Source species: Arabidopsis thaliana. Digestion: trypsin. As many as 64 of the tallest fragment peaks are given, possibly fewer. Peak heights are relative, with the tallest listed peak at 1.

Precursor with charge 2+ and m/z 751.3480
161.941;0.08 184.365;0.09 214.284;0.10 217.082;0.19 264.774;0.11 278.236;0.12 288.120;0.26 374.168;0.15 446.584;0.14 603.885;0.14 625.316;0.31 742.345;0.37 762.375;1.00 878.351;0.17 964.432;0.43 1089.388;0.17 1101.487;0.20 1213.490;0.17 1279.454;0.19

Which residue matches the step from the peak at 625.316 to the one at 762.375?
Measured gap 137.059 versus residue mass 137.059: a match to histidine (H).

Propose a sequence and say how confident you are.
SEALHSDHHQQGR, 99%

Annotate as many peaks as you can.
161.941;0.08 [?] 184.365;0.09 [?] 214.284;0.10 [?] 217.082;0.19 [b2] 264.774;0.11 [?] 278.236;0.12 [?] 288.120;0.26 [b3] 374.168;0.15 [?] 446.584;0.14 [?] 603.885;0.14 [?] 625.316;0.31 [y5] 742.345;0.37 [parent-H2O++] 762.375;1.00 [y6] 878.351;0.17 [?] 964.432;0.43 [y8] 1089.388;0.17 [?] 1101.487;0.20 [y9] 1213.490;0.17 [?] 1279.454;0.19 [?]